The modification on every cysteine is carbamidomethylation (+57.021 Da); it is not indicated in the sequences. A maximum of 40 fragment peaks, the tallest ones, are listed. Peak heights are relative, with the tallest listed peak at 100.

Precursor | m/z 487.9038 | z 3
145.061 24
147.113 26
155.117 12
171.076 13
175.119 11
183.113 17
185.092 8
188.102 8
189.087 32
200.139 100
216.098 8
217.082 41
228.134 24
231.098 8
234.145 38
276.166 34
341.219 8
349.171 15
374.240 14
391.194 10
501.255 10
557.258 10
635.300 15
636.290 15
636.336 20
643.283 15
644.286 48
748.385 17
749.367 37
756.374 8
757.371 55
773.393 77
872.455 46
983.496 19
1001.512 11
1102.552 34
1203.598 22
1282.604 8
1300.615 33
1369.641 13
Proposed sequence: GSNTTEVHFDNLK, probability 99%
Theoretical neutral mass: 1460.6896 Da
Bond coverage: 9 of 12
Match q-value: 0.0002
Protein match: Very long-chain specific acyl-CoA dehydrogenase, mitochondrial (acdh-12, Q19057)
Species: Caenorhabditis elegans
Precursor neutral mass: 1460.690 Da
Ion assignments:
145.061  b2
147.113  y1
374.240  y3
501.255  y8²⁺
636.336  y5
756.374  y6-NH3
773.393  y6
872.455  y7
983.496  y8-H2O
1001.512  y8
1102.552  y9
1203.598  y10
1300.615  y11-NH3

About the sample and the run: The specimen is from Caenorhabditis elegans. The enzyme used for digestion was trypsin. Instrument of acquisition: Q Exactive. Fragments with a clear isotope pattern were recalculated as singly charged ions.